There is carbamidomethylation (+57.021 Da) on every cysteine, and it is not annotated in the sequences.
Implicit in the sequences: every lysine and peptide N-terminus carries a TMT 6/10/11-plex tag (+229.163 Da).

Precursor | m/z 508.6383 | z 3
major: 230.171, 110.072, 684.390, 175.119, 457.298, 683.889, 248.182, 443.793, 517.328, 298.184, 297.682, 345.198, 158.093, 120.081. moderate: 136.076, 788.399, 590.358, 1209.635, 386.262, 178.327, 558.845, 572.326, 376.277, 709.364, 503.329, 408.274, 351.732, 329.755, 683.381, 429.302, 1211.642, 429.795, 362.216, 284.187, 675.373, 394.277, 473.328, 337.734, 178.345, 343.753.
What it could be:
1. DKLAFTQSR: 0.99
Molecular formula: C62[13C]8H116N16[15N]2O19 | Monoisotopic mass: 1522.8873 Da | Error: +3.8 ppm | Share of listed intensity explained: 37% | Bonds covered: 6 of 8 | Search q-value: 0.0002 | Protein: Laminin subunit alpha-4 (LAMA4, Q16363) | Residues: 1038-1046 | Protein's organism: Homo sapiens
Fragment annotation: [(120.081, "F immonium"), (158.093, "y1-NH3"), (175.119, "y1"), (230.171, "whole tag"), (345.198, "b1"), (351.732, "b2^2"), (408.274, "b3^2"), (443.793, "b4^2"), (517.328, "b5^2"), (558.845, "b6-H2O^2"), (590.358, "y8^2"), (709.364, "y6")]

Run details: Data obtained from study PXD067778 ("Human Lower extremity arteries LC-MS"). This one is from Homo sapiens. The sample: material: lower extremity artery. Protein digestion was performed with trypsin. Note that the data were acquired on TripleTOF 5600 with HCD fragmentation.